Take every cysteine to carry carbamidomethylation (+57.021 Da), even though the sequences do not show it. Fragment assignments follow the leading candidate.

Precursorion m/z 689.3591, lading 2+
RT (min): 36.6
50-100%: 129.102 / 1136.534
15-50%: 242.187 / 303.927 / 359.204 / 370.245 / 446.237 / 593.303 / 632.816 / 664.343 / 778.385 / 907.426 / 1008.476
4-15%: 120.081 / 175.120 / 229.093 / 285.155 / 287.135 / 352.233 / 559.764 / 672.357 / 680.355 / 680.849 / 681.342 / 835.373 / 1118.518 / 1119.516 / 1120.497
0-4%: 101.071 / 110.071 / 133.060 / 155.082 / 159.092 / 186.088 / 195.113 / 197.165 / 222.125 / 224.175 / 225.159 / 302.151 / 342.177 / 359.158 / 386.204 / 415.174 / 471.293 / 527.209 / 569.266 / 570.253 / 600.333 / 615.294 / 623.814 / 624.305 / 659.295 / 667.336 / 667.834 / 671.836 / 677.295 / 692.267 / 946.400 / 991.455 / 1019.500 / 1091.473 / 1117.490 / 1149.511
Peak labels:
  175.12 y1
  359.20 y3
  446.24 y4
  593.30 y5
  664.34 y6
  778.39 y7
  907.43 y8
  1008.48 y9
  1136.53 y10
  632.82 y11++
  242.19 b2
  370.25 b3
  471.29 b4
  600.33 b5
  342.18 y3-NH3
  991.46 y9-NH3
  1118.52 y10-H2O
  1119.52 y10-NH3
  559.76 y10-H2O++
  623.81 y11-H2O++
  624.31 y11-NH3++
  224.18 b2-H2O
  225.16 b2-NH3
  352.23 b3-H2O
  680.36 precursor-H2O++
  680.85 precursor-NH3++
  186.09 internal-NA
  359.16 internal-QTE
  101.07 immonium Q
  120.08 immonium F
Candidate sequences:
1) LKQTENAFSPSR (99%)
Monoisotopic mass: 1376.7048 Da; Error: -0.9 ppm; Explained intensity: 62%; Backbone bonds with an ion: 10 of 11; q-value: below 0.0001; From protein: Caldesmon 1 (Cald1, E9QA16)

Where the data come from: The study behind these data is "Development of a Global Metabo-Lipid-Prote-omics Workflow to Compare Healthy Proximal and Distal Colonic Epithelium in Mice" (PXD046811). The sample derives from Mus musculus. Recorded for this sample: genotype: wild type; health: healthy. Digestion of the proteins employed trypsin. Spectra were recorded on Q Exactive HF-X using HCD fragmentation.